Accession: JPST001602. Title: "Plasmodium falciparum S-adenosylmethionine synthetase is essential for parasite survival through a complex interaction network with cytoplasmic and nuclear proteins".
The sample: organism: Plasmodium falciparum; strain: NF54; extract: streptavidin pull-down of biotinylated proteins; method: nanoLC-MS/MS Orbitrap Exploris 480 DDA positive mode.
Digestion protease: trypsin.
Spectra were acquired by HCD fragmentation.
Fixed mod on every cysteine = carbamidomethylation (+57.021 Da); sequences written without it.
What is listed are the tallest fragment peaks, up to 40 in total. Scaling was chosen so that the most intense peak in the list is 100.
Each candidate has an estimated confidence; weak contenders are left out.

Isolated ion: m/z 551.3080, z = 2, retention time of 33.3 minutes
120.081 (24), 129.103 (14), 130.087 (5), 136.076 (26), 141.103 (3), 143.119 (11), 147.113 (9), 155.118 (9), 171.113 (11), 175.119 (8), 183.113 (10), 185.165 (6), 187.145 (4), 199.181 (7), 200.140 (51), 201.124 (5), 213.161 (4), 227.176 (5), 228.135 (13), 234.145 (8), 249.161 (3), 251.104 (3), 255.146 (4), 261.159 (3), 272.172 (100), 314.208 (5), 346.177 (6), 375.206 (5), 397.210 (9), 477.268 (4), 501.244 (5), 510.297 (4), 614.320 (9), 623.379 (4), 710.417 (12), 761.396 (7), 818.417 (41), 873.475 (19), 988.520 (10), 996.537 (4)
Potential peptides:
1. LGIGFLNDPR	0.99
PTMs: none
Chemical formula: C50H80N14O14
Precursor error: +3.3 ppm
Matched intensity: 60%
Backbone bonds with an ion: 7 of 9
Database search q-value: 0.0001
Residues whose order the peaks leave open: F5-L6, N7-D8
Matched peaks: {"120.081": "Imm-F", "143.119": "a2", "171.113": "b2", "175.119": "y1", "200.140": "LN-CO internal", "228.135": "LN internal", "255.146": "y2-NH3", "261.159": "FL internal", "272.172": "y2", "375.206": "FLN internal", "501.244": "y4", "761.396": "y6", "818.417": "y7", "988.520": "y9"}